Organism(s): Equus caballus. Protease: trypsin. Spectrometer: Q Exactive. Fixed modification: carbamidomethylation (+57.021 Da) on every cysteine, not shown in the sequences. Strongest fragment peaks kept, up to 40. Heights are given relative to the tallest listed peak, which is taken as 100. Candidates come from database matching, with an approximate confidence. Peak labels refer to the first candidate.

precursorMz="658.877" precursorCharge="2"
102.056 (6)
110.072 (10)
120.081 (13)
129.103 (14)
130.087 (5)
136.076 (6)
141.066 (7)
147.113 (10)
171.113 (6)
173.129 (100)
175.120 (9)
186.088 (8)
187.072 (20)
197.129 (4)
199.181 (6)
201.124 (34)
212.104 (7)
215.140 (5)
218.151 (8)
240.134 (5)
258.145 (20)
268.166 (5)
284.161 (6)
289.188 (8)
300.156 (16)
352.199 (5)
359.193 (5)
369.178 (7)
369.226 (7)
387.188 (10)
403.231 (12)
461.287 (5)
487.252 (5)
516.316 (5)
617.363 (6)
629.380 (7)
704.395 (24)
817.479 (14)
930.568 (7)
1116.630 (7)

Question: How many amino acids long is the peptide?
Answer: Peptide length = 13 residues.

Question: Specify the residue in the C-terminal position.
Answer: Lysine, symbol K.

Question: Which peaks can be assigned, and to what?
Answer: y1 147.113, y2 218.151, y3 289.188, y4 403.231, y5 516.316, y6 617.363, y7 704.395, y8 817.479, y9 930.568, y11 1116.630, b2 201.124, b3 258.145, b4 387.188, y1-H2O 129.103, y1-NH3 130.087, b3-H2O 240.134, b4-H2O 369.178, a2 173.129, a4 359.193, LG internal 171.113, NA internal 186.088, GE internal 187.072, TL-H2O internal 197.129, TL internal 215.140, LGE internal 300.156, immonium E 102.056

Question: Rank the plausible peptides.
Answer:
#1 SLGELISTLNAAK [confident]

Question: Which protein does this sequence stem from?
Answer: Triosephosphate isomerase (TPI1, F6TZS9), residues 58 to 70.